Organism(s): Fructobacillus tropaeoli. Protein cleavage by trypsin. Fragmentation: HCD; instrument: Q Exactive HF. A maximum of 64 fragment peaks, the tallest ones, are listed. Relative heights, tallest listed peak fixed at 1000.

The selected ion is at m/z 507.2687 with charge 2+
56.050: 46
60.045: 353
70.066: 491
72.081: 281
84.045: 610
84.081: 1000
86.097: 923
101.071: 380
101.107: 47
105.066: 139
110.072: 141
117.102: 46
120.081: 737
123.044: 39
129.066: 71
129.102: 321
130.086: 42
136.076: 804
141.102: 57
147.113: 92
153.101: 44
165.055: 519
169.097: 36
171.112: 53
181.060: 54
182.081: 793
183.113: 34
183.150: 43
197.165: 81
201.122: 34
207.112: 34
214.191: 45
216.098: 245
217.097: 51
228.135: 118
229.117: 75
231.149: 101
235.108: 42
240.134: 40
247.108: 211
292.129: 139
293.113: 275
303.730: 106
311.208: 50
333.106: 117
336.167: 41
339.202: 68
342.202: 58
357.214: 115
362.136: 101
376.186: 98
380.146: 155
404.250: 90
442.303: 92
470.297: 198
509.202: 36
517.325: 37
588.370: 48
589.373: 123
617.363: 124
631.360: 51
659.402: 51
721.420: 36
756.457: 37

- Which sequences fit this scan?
  KLDLFSQY, 95%

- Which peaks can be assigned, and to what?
  Imm-S = 60.045, Imm-Q-NH3 = 84.045, Imm-K-NH3 = 84.081, Imm-L/I = 86.097, Imm-Q = 101.071, a1 = 101.107, Imm-F = 120.081, Imm-Y = 136.076, y1 = 182.081, a2 = 214.191, y2-H2O = 292.129, y2-NH3 = 293.113, b3-H2O = 339.202, LDL internal = 342.202, b3 = 357.214, DLF internal = 376.186, y3-NH3 = 380.146, a4 = 442.303, b4 = 470.297, a5 = 589.373, b5 = 617.363

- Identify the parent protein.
  3-oxoacyl-[acyl-carrier-protein] synthase 2 (R53137_KAKDMLNK_00838, A0ABN9YS26), residues 68 to 75 (other genes whose proteins hold it: 1).

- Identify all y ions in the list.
  y1.